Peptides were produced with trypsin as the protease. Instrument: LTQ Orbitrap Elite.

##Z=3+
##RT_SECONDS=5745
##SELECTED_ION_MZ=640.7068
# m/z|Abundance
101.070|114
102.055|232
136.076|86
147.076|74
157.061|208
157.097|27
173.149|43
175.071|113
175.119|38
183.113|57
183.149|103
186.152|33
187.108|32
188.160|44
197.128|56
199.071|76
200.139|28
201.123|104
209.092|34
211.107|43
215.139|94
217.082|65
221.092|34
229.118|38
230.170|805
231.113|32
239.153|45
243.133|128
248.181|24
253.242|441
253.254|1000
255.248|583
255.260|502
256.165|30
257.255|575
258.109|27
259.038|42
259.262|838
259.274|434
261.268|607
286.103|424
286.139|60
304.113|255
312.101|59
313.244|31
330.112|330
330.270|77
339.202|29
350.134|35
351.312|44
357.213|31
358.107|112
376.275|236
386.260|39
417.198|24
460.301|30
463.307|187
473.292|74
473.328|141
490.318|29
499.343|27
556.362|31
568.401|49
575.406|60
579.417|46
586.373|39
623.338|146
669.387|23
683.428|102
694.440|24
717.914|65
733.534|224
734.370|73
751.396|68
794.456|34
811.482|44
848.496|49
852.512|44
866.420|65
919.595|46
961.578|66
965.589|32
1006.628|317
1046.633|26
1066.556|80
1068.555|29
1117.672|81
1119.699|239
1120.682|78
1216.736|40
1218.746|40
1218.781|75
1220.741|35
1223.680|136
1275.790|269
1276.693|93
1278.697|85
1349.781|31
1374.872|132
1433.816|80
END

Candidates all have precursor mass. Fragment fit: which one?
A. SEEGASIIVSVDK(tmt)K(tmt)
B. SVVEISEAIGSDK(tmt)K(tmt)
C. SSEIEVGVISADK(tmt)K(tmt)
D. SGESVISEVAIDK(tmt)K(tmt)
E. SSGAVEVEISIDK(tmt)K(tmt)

C

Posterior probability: 99%
Fragment annotation: [(376.275, "y1"), (733.534, "y2"), (919.595, "y4"), (460.301, "y4++"), (1006.628, "y5"), (1218.781, "y7"), (1275.790, "y8"), (1374.872, "y9"), (175.071, "b2"), (304.113, "b3"), (417.198, "b4"), (157.061, "b2-H2O"), (286.103, "b3-H2O"), (147.076, "a2"), (102.055, "imm(E)"), (230.170, "whole tag")]